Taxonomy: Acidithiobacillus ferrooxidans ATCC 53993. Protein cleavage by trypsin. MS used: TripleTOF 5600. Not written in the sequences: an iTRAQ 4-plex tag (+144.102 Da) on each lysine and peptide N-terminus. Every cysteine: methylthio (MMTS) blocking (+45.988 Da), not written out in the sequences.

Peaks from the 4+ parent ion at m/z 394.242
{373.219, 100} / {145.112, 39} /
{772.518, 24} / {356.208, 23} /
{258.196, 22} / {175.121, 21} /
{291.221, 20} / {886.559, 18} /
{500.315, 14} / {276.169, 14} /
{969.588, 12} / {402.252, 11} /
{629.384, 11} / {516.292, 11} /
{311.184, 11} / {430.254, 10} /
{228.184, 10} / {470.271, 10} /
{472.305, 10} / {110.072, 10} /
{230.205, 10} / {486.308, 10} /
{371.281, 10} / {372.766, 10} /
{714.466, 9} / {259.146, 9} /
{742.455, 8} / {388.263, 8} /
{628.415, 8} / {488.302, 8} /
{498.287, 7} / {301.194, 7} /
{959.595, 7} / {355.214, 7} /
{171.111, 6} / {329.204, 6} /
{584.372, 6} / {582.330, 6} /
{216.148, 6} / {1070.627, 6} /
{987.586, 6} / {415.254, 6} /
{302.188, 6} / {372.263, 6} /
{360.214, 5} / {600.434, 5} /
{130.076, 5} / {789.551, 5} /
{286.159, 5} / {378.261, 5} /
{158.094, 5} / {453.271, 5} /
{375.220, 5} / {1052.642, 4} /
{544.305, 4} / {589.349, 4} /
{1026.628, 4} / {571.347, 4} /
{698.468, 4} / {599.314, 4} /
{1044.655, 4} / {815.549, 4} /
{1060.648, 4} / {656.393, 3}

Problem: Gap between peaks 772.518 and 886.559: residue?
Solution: The gap comes to 114.041. The residue that fits is asparagine (N), residue mass 114.043.

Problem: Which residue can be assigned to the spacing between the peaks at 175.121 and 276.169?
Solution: Between the peaks lies a gap of 101.048, matching threonine (T), for which the residue mass is 101.048.

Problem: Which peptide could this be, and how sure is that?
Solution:
1) LIEKNTTIPTR	0.99

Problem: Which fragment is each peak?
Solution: 373.219 = y3, 145.112 = tag ion, 772.518 = b4, 258.196 = b1, 175.121 = y1, 886.559 = b5, 276.169 = y2, 402.252 = int(EK), 516.292 = int(EKN), 486.308 = y4, 371.281 = b2, 259.146 = y2-NH3, 488.302 = int(KNT), 498.287 = int(EKN-H2O), 355.214 = y3-H2O, 130.076 = y2-NH3++, 158.094 = y1-NH3, 589.349 = int(KNTT)

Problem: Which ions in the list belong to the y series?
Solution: y1, y2, y3 and y4.